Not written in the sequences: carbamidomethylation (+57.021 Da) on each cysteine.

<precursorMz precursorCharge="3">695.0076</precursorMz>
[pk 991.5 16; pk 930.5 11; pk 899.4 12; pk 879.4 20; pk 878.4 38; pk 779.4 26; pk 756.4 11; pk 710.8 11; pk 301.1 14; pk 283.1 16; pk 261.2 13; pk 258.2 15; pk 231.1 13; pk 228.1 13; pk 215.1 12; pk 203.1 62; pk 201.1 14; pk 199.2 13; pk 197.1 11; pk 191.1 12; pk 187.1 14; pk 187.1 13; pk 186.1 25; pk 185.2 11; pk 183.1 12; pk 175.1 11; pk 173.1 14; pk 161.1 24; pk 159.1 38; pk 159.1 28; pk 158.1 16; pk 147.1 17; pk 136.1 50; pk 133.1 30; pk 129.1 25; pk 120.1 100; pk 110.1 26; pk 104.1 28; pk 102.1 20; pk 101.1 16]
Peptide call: unidentified

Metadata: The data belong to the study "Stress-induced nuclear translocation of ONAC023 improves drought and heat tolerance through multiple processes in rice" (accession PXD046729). The material is from Oryza sativa. Sample conditions: strain: Zhonghua 11 (japonica); material: seedlings; extract: anti-FLAG immunoprecipitation, in-gel trypsin digest. For these measurements the instrument was LTQ Orbitrap Velos. Fragments were measured at unit resolution, so match them within 0.5 m/z.